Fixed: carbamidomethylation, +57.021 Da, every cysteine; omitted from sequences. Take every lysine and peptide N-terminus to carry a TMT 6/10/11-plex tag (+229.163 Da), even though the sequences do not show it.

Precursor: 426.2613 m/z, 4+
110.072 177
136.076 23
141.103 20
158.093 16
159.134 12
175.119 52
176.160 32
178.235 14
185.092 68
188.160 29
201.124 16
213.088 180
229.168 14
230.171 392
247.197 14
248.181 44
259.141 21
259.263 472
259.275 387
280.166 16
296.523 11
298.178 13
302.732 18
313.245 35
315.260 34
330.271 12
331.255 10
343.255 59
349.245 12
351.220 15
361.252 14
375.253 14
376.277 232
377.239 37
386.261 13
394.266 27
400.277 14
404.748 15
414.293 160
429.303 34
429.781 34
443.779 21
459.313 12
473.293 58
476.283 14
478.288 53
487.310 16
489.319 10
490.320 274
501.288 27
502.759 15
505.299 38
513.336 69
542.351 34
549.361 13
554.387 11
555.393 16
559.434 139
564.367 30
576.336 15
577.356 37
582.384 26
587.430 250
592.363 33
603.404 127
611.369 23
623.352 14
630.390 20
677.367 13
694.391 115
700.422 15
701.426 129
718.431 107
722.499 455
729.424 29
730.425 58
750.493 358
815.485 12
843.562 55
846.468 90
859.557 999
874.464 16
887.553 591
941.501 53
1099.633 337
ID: KYHPDINK
Posterior probability: 99%
Modifications: only the fixed ones | Molecular formula: C70[13C]12H131N16[15N]3O19 | Precursor error: -1.2 ppm | Explained intensity: 63% | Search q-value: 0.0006 | Organism: Bacillus subtilis | Observed mass: 1701.016 Da | Residues whose order the peaks leave open: none
Ion assignments: H immonium at 110.072, Y immonium at 136.076, internal PD-CO at 185.092, internal PD at 213.088, intact tag at 230.171, b3^3+ at 296.523, y1 at 376.277, y2-NH3 at 473.293, y2 at 490.320, a1 at 559.434, b1 at 587.430, y3 at 603.404, y4-H2O at 700.422, y4 at 718.431, a2 at 722.499, b2 at 750.493, y5 at 815.485, a3 at 859.557, b3 at 887.553, b5 at 1099.633

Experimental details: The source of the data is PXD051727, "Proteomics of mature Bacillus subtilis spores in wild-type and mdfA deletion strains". The sample is from Bacillus subtilis PY79. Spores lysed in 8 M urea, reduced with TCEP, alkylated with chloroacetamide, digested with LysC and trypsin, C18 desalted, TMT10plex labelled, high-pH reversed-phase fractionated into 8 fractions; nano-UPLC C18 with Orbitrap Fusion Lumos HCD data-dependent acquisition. Sample conditions: strain: PY79; material: mature spores; extract: high pH reversed-phase peptide fraction; fraction: 6. Proteins were subjected to digestion with trypsin.